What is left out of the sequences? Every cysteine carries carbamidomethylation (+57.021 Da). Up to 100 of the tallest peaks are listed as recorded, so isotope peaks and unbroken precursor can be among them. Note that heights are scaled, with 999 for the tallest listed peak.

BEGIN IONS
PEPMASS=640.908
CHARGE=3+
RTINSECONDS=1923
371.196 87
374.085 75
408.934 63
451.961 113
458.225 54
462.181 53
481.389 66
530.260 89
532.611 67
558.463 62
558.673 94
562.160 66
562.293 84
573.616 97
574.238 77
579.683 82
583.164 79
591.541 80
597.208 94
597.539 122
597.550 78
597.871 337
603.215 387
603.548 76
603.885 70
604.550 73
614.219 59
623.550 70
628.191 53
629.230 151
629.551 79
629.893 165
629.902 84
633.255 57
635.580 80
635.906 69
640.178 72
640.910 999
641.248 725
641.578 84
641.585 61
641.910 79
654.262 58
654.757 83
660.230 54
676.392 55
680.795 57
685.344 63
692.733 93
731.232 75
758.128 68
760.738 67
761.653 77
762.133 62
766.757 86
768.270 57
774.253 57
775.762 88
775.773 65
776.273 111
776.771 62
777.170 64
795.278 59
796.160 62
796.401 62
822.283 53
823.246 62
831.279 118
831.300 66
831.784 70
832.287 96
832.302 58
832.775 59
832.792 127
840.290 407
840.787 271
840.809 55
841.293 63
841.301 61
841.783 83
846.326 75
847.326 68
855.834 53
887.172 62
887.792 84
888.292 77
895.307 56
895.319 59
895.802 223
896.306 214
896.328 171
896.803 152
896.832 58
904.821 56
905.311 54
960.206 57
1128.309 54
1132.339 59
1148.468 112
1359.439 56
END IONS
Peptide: IQEY[+79.9663]CY[+79.9663]DNIHFMK
Conf.: almost certain
Mods: phosphorylation on Y4 and phosphorylation on Y6; Formula: C79H115N19O29P2S2; Cleavages seen: 8 of 12; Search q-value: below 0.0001; Precursor neutral mass: 1919.702 Da
Fragment matches:
- 371.196: b3
- 574.238: y8^2+
- 597.208: b4-17
- 603.215: y12^3+
- 603.548: y12^3+ iso1
- 603.885: y12^3+ iso2
- 614.219: b4
- 640.910: precursor^3+
- 641.248: precursor^3+ iso1
- 641.578: precursor^3+ iso2
- 641.585: precursor^3+ iso2
- 641.910: precursor^3+ iso3
- 654.262: y9^2+
- 766.757: y10-18^2+
- 774.253: b5
- 775.762: y10^2+
- 822.283: b11^2+
- 831.279: y11-18^2+
- 831.784: y11-18^2+ iso1
- 832.287: y11-18^2+ iso2
- 832.792: y11-18^2+ iso3
- 840.290: y11^2+
- 840.787: y11^2+ iso1
- 841.293: y11^2+ iso2
- 887.792: b12^2+
- 888.292: b12^2+ iso1
- 895.307: y12-18^2+
- 895.802: y12-17^2+
- 896.306: y12-17^2+ iso1
- 896.803: y12-17^2+ iso2
- 1359.439: b9

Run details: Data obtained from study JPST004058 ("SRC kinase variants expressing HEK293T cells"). Source organism: Homo sapiens. The proteins had been digested by trypsin.